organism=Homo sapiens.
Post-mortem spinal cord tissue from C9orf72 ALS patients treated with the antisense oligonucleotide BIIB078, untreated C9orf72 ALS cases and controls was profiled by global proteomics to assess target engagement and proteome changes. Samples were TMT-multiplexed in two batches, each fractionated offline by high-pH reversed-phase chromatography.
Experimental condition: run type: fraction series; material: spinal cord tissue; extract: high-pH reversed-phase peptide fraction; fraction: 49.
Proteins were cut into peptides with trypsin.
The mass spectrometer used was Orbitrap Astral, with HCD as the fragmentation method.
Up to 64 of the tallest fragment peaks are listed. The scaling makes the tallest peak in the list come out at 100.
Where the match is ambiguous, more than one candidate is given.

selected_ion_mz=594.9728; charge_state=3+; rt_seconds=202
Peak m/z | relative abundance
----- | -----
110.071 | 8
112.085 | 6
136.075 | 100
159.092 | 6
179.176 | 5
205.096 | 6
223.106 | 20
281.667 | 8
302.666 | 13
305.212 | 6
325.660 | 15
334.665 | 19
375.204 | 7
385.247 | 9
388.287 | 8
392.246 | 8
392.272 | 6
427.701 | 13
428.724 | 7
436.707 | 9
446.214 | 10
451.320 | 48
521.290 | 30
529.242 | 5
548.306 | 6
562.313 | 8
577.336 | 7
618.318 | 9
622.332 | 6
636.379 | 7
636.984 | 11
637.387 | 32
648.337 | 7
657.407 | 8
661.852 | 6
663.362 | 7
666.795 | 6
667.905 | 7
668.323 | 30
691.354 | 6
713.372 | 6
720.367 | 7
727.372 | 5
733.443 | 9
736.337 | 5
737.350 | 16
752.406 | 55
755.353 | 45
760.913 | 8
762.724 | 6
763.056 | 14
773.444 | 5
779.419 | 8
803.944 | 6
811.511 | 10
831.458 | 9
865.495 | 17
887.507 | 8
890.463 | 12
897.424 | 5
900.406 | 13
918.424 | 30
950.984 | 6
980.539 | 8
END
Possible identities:
* [TMTpro]-SEM[Oxidation]SYIDGEK[TMTpro] (firm, 99%)
Calculated mass: 1781.9003 Da; Precursor error: -2.1 ppm; Intensity explained: 51%; Protein: Sorbin and SH3 domain-containing protein 1 (SORBS1, Q9BX66); Protein positions: 481-490; Taxon: Homo sapiens; Neutral mass: 1781.897 Da; Order not fixed by the main ion series: G8-E9
Peak identities: 451.320 -> y1; 637.387 -> y3; 752.406 -> y4; 865.495 -> y5; 392.246 -> b1; 521.290 -> b2; 668.323 -> b3; 755.353 -> b4; 918.424 -> b5; 691.354 -> b4-64; 737.350 -> b4-18; 900.406 -> b5-18; 136.075 -> imm Y; 305.212 -> intact tag